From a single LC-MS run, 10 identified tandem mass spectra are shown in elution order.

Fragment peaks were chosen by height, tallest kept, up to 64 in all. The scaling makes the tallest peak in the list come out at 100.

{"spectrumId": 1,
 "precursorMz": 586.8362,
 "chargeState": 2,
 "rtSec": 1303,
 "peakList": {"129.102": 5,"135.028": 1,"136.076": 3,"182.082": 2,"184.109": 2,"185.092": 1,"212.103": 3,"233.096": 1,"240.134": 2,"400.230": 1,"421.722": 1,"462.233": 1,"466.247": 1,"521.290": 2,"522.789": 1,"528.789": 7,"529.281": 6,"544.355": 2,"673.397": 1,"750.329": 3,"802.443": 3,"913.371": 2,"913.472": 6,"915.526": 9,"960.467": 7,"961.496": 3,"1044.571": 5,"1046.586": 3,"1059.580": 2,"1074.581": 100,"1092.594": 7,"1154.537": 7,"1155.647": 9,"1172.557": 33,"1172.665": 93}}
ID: KELEEQRKL
Reliability: 90%
Next best: nothing close
Peak identities:
240.134: b_2-H2O
521.290: b_8^2
522.789: y_8^2
544.355: y_4
673.397: y_5
802.443: y_6
913.472: b_7
915.526: y_7
1044.571: y_8
1172.665: precursor

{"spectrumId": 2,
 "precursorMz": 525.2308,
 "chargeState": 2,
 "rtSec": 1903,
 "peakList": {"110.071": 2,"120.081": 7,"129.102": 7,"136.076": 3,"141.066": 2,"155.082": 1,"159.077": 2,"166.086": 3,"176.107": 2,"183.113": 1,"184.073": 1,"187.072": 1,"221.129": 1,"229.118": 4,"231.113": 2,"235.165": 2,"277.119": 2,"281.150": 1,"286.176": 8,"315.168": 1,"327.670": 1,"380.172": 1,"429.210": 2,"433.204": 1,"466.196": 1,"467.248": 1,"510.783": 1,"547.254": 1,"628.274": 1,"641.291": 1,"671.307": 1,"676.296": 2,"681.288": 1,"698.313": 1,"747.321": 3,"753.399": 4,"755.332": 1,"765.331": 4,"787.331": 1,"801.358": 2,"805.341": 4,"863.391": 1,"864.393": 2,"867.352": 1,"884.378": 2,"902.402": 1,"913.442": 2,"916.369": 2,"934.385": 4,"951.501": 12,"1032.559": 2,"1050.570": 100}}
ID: GEKNPDNEF
Reliability: 90%
Next best: nothing close
Peak identities:
120.081: Imm-F
159.077: a_2
166.086: y_1
187.072: b_2
277.119: y_2-H2O
315.168: b_3
429.210: b_4
641.291: b_6
755.332: b_7
863.391: y_7
867.352: b_8-NH3
884.378: b_8

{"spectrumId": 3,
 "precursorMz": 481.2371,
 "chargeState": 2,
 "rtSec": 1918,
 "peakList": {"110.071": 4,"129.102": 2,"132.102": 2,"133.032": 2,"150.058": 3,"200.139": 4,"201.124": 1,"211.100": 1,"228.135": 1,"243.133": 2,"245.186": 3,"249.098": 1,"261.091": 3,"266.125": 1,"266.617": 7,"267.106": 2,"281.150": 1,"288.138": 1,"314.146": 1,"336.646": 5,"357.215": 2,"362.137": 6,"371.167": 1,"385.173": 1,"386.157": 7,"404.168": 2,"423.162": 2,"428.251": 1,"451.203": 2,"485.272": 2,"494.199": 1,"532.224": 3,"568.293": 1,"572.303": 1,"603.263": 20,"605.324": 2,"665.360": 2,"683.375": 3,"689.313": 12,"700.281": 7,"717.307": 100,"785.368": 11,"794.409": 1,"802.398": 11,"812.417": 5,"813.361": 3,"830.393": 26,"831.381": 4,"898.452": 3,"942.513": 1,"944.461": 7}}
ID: KEVAGPTEM
Reliability: 90%
Next best: nothing close
Peak identities:
150.058: y_1
261.091: y_2-H2O
357.215: b_3
362.137: y_3-H2O
428.251: b_4
485.272: b_5
665.360: b_7-H2O
683.375: b_7
794.409: b_8-H2O
812.417: b_8
Probably mixed in: HEHQANLL, 2+, precursor 481.25. Ions: y_1 132.102, y_2 245.186, b_3 404.168, b_4 532.224, b_5 603.263, b_6 717.307, b_7 830.393

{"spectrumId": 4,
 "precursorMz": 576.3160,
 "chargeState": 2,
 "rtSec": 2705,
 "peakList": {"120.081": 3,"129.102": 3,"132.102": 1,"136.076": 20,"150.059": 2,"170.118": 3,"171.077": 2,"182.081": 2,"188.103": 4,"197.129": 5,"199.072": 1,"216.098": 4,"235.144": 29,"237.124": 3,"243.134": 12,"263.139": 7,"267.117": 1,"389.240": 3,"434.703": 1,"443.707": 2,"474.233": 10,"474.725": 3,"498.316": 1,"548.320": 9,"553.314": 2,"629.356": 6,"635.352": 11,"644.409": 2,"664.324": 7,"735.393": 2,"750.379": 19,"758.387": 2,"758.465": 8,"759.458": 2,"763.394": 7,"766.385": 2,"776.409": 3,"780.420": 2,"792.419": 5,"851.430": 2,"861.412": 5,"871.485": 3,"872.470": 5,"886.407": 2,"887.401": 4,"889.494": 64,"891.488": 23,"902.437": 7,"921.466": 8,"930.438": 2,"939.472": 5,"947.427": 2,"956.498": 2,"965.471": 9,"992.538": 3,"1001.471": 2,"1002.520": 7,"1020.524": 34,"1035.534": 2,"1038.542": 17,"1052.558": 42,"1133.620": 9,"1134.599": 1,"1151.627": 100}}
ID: VYMNRVKEI
Reliability: 99%
Next best: nothing close
Peak identities:
132.102: y_1
136.076: Imm-Y
235.144: a_2
243.134: y_2-H2O
263.139: b_2
389.240: y_3
498.316: NRVK internal
644.409: y_5
664.324: b_5
735.393: a_6
763.394: b_6
871.485: y_7-H2O
872.470: y_7-NH3
889.494: y_7
891.488: b_7
992.538: a_8
1002.520: b_8-H2O
1020.524: b_8
1035.534: y_8-NH3
1052.558: y_8
1151.627: precursor

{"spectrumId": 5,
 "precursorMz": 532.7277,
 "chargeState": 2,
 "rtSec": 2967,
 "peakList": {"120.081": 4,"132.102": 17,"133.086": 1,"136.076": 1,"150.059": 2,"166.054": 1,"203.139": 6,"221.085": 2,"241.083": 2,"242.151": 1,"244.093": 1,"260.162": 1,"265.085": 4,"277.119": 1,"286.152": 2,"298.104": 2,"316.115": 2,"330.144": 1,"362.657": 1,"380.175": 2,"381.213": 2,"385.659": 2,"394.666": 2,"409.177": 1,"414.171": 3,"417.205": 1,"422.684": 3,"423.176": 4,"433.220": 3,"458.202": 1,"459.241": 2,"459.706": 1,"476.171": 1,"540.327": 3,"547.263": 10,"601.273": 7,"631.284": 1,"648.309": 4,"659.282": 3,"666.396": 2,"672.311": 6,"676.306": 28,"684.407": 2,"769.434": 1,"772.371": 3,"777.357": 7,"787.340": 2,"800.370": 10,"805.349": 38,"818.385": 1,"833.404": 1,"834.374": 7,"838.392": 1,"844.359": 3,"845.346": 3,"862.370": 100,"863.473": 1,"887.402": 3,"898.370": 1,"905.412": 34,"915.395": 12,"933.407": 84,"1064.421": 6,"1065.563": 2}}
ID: REWEAQDM
Reliability: 90%
Next best: nothing close
Peak identities:
150.059: y_1
265.085: y_2
286.152: b_2
458.202: b_7^2
601.273: b_4
672.311: b_5
772.371: a_6
800.370: b_6
887.402: a_7
898.370: b_7-NH3
915.395: b_7
Probably mixed in: REFNEEGAL, 2+, precursor 532.75. Ions: y_1 132.102, y_2 203.139, y_3 260.162, b_3 433.220, b_4 547.263, b_5 676.306, b_6 805.349, b_7 862.370, b_8 933.407

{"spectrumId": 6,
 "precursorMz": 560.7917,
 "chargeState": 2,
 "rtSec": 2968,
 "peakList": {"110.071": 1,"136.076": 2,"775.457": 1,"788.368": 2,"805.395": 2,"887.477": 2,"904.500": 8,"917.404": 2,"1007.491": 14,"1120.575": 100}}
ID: SEERFRPSL
Reliability: 90%
Next best: nothing close
Peak identities:
775.457: y_6
788.368: b_6-NH3
805.395: b_6
887.477: y_7-NH3
904.500: y_7
1120.575: precursor

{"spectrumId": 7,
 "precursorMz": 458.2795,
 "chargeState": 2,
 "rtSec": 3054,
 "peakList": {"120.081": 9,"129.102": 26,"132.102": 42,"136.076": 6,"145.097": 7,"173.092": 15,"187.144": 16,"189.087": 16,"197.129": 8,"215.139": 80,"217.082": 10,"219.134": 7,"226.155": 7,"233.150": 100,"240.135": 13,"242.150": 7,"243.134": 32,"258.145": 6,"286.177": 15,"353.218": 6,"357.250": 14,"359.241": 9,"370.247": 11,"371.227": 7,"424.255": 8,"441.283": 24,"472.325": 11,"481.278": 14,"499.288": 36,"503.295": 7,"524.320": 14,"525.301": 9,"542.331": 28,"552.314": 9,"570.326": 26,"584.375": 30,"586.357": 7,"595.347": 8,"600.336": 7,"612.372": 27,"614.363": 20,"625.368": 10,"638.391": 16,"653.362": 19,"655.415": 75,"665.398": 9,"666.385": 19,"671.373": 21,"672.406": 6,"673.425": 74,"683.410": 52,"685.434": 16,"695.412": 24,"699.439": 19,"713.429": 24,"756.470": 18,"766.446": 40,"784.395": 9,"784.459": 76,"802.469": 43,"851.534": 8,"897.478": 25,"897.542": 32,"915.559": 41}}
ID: LEKQIATL
Reliability: 99%
Next best: nothing close
Peak identities:
132.102: y_1
145.097: AT-CO internal
173.092: AT internal
215.139: a_2
233.150: y_2
240.135: EK-H2O internal
242.150: QI internal
243.134: b_2
258.145: EK internal
286.177: y_3-H2O
353.218: b_3-H2O
370.247: KQI internal
371.227: b_3
441.283: KQIA internal
481.278: b_4-H2O
499.288: b_4
584.375: a_5
595.347: b_5-NH3
612.372: b_5
655.415: y_6-H2O
665.398: b_6-H2O
666.385: b_6-NH3
673.425: y_6
683.410: b_6
766.446: b_7-H2O
784.459: b_7
802.469: y_7

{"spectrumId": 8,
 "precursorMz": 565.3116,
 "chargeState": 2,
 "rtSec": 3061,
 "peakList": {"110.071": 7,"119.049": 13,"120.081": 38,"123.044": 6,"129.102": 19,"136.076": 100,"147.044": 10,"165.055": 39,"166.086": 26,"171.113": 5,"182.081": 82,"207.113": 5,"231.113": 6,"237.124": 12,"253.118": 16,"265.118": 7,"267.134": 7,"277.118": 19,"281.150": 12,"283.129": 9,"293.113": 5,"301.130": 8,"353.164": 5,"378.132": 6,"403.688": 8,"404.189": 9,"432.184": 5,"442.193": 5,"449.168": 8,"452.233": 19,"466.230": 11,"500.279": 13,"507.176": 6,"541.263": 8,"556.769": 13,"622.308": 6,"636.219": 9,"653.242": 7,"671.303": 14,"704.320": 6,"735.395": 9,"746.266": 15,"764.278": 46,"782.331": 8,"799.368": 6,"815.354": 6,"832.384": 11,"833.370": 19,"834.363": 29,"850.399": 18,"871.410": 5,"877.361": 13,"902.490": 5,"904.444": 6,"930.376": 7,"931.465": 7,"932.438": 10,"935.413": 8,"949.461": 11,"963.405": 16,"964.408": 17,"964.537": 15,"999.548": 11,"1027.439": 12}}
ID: HYAHLIKTF
Reliability: 98%
Next best: nothing close
Peak identities:
110.071: Imm-H
120.081: Imm-F
136.076: Imm-Y
166.086: y_1
267.134: y_2
301.130: b_2
622.308: b_5
735.395: b_6
964.537: b_8

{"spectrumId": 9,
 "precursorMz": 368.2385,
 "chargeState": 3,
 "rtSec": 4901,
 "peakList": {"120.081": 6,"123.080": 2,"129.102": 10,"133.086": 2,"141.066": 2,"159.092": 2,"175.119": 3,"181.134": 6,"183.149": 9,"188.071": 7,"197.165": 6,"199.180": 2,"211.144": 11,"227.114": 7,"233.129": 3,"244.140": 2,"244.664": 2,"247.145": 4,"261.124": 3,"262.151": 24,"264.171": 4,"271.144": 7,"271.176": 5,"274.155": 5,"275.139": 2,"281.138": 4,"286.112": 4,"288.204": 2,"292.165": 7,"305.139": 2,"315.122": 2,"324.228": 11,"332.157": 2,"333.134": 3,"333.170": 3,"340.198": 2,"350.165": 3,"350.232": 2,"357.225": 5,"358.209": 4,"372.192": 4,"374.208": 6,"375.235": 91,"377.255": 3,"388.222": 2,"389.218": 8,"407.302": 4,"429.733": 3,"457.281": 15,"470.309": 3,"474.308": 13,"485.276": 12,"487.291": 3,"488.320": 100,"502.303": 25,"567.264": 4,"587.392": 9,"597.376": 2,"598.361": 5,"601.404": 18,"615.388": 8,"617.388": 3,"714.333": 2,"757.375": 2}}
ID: KYPLLISRI
Reliability: 99%
Next best: nothing close
Peak identities:
183.149: PL-CO internal
211.144: PL internal
233.129: YP-CO internal
244.140: SR internal
244.664: y_4^2
261.124: YP internal
264.171: a_2
271.176: y_2-NH3
274.155: b_2-H2O
275.139: b_2-NH3
288.204: y_2
292.165: b_2
324.228: PLL internal
357.225: y_3-H2O
358.209: y_3-NH3
372.192: b_3-NH3
374.208: YPL internal
375.235: y_3
389.218: b_3
470.309: y_4-H2O
474.308: a_4
485.276: b_4-NH3
487.291: YPLL internal
488.320: y_4
502.303: b_4
587.392: a_5
597.376: b_5-H2O
598.361: b_5-NH3
601.404: y_5
615.388: b_5

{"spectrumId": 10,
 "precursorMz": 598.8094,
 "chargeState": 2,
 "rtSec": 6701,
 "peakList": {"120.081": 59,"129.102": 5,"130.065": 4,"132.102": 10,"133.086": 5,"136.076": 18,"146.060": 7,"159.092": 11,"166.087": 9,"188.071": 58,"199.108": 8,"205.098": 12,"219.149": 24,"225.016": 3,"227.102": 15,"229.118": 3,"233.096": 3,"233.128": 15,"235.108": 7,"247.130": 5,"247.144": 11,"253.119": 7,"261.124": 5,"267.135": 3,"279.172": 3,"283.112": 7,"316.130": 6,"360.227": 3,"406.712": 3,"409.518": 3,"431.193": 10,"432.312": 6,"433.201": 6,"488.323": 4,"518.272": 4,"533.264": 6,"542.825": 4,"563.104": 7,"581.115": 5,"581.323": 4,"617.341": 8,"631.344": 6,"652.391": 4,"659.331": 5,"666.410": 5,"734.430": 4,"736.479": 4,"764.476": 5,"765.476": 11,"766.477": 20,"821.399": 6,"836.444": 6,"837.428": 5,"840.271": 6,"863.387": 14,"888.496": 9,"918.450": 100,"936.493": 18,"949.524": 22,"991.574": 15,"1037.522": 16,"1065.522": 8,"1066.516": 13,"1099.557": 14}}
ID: PYTRVWDFI
Reliability: 99%
Next best: nothing close
Peak identities:
120.081: Imm-F
132.102: y_1
136.076: Imm-Y
159.092: Imm-W
233.128: a_2
261.124: b_2
279.172: y_2
518.272: b_4
533.264: b_8^2
617.341: b_5
918.450: b_7
936.493: y_7
1037.522: a_8
1065.522: b_8
1099.557: y_8
Probably mixed in: VFIKYLPEW, 2+, precursor 597.83. Ions: y_1 205.098, b_2 247.144, b_3 360.227, y_3 431.193, b_4 488.323, b_6 764.476

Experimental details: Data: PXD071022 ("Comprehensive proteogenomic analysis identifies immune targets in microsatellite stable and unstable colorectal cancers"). Sample origin: Homo sapiens. Conditions of this sample: material: primary tumor tissue (large intestine); clinical group: colorectal adenocarcinoma; extract: HLA class I peptides (W6/32 immunoprecipitation). Prep note: protease digestion skipped. For these measurements the instrument was Orbitrap Ascend.